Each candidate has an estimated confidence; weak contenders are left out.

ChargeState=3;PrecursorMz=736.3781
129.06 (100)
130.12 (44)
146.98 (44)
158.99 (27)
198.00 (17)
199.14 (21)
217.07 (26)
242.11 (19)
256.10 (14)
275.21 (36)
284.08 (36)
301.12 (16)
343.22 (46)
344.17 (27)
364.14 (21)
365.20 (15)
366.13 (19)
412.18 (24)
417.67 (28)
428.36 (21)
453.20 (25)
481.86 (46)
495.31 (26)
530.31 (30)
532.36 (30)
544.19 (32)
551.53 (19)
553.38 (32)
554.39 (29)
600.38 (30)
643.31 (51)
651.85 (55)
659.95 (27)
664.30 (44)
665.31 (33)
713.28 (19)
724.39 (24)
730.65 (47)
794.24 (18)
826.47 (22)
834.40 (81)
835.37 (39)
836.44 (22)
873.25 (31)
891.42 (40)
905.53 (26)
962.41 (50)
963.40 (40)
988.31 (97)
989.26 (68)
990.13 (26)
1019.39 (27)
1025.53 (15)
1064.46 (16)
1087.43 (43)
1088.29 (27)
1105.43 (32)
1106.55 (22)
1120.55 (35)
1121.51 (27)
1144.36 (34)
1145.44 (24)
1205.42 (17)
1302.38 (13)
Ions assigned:
  129.06 y1-H2O
  146.98 y1
  217.07 b2
  275.21 y2
  417.67 y7++
  453.20 y8++
  481.86 y9++
  532.36 y10++
  544.19 b9++
  651.85 b12++
  664.30 y5
  730.65 precursor-H2O+++
  834.40 y7
  835.37 y7 13C
  873.25 b7
  905.53 y8
  962.41 y9
  988.31 b8
  989.26 b8 13C
  1087.43 b9
  1088.29 b9 13C
  1120.55 y11
  1121.51 y11 13C
  1144.36 b10
  1145.44 b10 13C
  1302.38 b12
Rank 1: TDELREEDVGTGAGLFEIKK [99%]
Modifications: none
Calculated mass: 2206.1117 Da
Mass error: +0.3 ppm
Backbone bonds with an ion: 11 of 19
Order not shown by the fragments: T1-D2, E3-E7, G14-L15, F16-I18

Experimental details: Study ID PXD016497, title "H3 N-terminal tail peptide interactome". Species: Xenopus laevis. The sample: material: egg extract; extract: biotinylated H3.3 N-terminal tail peptide pull-down, streptavidin beads. Peptides were produced with trypsin as the protease. Acquisition details: instrument Orbitrap Fusion, fragmentation HCD. The fragment scans are low resolution (about ±0.5 m/z).